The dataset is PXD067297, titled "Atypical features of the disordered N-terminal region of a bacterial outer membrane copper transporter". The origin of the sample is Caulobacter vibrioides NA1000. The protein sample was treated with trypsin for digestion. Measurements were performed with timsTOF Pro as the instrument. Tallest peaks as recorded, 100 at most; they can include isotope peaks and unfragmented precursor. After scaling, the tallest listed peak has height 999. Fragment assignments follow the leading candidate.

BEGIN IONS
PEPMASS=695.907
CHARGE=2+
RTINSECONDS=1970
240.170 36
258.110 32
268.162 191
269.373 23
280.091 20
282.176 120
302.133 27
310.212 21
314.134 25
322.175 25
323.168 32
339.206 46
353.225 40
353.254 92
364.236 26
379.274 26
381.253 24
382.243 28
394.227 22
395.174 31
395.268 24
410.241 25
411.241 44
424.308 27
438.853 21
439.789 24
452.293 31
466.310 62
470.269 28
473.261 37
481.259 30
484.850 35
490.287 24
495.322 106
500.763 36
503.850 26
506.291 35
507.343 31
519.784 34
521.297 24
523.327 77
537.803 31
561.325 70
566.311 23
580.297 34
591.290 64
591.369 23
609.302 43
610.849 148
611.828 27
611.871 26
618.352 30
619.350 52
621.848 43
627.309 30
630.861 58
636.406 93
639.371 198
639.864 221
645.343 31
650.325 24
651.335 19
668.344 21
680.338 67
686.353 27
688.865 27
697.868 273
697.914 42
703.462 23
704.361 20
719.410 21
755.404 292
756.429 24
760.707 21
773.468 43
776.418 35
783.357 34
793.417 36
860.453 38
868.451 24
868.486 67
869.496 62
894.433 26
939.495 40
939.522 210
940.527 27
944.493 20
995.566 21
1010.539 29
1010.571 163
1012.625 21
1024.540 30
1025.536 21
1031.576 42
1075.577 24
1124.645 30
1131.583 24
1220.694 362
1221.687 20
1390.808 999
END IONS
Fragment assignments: 490.29 [y4], 561.33 [y5 +A], 618.35 [y6 +G], 755.40 [y7 +H], 868.49 [y8 +I], 939.52 [y9 +A], 470.27 [y9^2], 1010.57 [y10 +A], 1220.69 [y12 +PI], 610.85 [y12^2], 639.37 [y13^2 +G], 268.16 [b3 +LGP], 381.25 [b4 +I], 452.29 [b5 +A], 523.33 [b6 +A], 636.41 [b7 +I], 773.47 [b8 +H], 566.31 [b12^2], 473.26 [y4-NH3], 630.86 [y13-NH3^2], 240.17 [a3], 353.25 [a4], 1390.81 [parent], 258.11 [int(GAE)], 302.13 [int(AET)], 339.21 [int(GPIA)], 869.50 [y8+i], 940.53 [y9+i]
Top hit: LGPIAAIHGAETLK
Reliability: secure
PTMs: none
Theoretical neutral mass: 1389.7980 Da
Intensity explained: 56%
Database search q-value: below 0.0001
Protein's organism: Caulobacter vibrioides
Neutral mass: 1389.799 Da
Order not shown by the fragments: E11-T12, L13-K14